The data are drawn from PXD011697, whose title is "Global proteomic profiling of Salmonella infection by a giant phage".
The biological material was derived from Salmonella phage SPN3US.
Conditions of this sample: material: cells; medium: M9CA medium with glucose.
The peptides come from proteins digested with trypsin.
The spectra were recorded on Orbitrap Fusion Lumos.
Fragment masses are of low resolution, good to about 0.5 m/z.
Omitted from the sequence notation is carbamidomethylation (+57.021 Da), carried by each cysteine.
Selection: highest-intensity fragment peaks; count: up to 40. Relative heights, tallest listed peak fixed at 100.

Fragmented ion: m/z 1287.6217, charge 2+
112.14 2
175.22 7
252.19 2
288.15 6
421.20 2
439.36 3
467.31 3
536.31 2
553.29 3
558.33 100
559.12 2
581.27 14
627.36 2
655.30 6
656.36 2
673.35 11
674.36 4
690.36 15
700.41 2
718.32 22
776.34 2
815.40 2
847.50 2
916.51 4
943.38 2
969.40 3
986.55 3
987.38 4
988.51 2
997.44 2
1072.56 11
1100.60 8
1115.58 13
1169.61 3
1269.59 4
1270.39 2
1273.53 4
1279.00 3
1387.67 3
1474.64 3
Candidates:
  VETHNHPTAISPW(diox)PGAATGSGGEIR - 90%
Modifications: dioxidation on W13 | Formula: C110H168N34O38 | Calculated mass: 2573.2259 Da | Error: +1.2 ppm | Bond coverage: 13 of 24 | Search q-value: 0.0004 | Neutral mass: 2573.229 Da | Order not shown by the fragments: V1-H4, P12-W13, P14-A16, T18-E23
Assigned peaks: y1 = 175.22 | y2 = 288.15 | a4 = 439.36 | b4 = 467.31 | a5 = 553.29 | b5 = 581.27 | a6 = 690.36 | b6-18 = 700.41 | b6 = 718.32 | y8 = 776.34 | b7 = 815.40 | y9 = 847.50 | b8 = 916.51 | b9-18 = 969.40 | b9 = 987.38 | b9 iso1 = 988.51 | y20^2+ = 997.44 | y12 = 1072.56 | b10 = 1100.60 | b11-18 = 1169.61 | y13-17 = 1273.53 | y14 = 1387.67